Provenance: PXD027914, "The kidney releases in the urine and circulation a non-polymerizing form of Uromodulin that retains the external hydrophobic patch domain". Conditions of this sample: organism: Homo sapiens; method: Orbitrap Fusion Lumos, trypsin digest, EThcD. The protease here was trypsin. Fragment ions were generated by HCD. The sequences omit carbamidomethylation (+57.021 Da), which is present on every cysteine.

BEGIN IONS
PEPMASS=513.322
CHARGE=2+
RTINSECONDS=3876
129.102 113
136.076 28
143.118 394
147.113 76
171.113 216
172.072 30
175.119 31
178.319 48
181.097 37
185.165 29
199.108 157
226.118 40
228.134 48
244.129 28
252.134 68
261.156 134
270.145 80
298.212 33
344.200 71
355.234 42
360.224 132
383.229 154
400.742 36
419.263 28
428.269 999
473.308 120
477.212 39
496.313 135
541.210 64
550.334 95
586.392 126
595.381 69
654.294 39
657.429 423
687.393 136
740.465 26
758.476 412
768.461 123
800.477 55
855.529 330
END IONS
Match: GIPTALIVNK
Confidence in the match: confident, 99%
Mods: none
Molecular formula: C47H84N12O13
Monoisotopic mass: 1024.6281 Da
Share of listed intensity explained: 82%
Neutral mass: 1024.629 Da
Residues whose order the peaks leave open: G1-I2
Fragment matches: y8²⁺ 428.269, y6 657.429, y7 758.476, a2 143.118, y8 855.529, b2 171.113, internal PT 199.108, internal IPTA 383.229, internal PTALI 496.313, y2 261.156, y3 360.224, y5 586.392, y4 473.308, y1-H2O 129.102, internal PTA 270.145, y1 147.113, internal PTALIV 595.381, internal PTA-H2O 252.134, internal PT-H2O 181.097, internal ALI 298.212, y2-NH3 244.129, y8-H2O²⁺ 419.263, y7-H2O 740.465